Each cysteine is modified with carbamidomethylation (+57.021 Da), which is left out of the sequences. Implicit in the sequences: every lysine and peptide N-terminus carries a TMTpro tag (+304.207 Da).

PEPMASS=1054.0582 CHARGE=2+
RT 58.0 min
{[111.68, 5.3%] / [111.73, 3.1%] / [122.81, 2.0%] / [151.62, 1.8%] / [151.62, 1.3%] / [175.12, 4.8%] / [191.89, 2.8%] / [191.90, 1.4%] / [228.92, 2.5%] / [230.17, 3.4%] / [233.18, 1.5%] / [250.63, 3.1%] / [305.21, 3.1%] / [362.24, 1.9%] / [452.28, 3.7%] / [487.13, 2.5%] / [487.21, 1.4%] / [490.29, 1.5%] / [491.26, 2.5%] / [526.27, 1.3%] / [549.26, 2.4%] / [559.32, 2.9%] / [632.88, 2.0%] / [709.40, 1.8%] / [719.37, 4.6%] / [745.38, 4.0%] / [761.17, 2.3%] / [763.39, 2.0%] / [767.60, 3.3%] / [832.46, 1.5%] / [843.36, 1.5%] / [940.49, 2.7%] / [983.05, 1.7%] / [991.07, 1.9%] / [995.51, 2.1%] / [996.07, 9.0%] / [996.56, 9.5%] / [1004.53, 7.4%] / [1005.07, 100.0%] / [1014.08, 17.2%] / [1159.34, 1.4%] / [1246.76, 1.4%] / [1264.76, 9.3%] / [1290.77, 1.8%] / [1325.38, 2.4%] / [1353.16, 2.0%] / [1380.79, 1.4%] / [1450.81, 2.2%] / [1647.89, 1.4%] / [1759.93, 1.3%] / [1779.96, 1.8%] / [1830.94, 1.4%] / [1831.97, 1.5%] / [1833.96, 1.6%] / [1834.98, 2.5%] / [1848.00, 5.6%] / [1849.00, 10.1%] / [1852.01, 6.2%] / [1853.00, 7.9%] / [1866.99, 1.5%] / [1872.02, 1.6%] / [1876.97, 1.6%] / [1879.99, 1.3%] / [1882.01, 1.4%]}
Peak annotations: 175.12 -> y1 +R | 549.26 -> y5 | 719.37 -> y7 +GL | 832.46 -> y8 +L | 1264.76 -> y9 +K | 632.88 -> y9(2+) | 1450.81 -> y11 +AD | 362.24 -> b1 +G | 490.29 -> b2 +Q | 843.36 -> b5 +S[+79.9663]AD | 1647.89 -> y13-H3PO4 | 559.32 -> b3-H3PO4 | 745.38 -> b5-H3PO4 | 1290.77 -> b7-H3PO4 | 1005.07 -> precursor-H3PO4(2+) | 305.21 -> whole tag
Leading candidate: GQS[+79.9663]ADKLGLGTSER (0.99)
Molecular formula: C73[13C]14H150N21[15N]4O32P | Precursor error: +2.4 ppm | From protein: Microtubule-associated serine/threonine-protein kinase 3 (Mast3, Q3U214) | Species: Mus musculus | Precursor neutral mass: 2106.102 Da

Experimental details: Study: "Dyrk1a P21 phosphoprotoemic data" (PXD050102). The sample was sourced from Mus musculus. The study characterises knock-in mice carrying a human autism-linked Dyrk1a frameshift mutation (I48K) and tests whether early chronic lithium treatment rescues their phenotypes. Whole-brain phospho-proteomes were compared between wild-type and mutant mice, vehicle- or lithium-treated, at postnatal day 21. Only two fraction runs are deposited, so each run likely holds several conditions. Conditions of this sample: material: whole brain; time: postnatal day 21; extract: phosphopeptide immunoaffinity enrichment. Protein cleavage by trypsin. The instrument in this experiment was Orbitrap Fusion; ions were fragmented by HCD.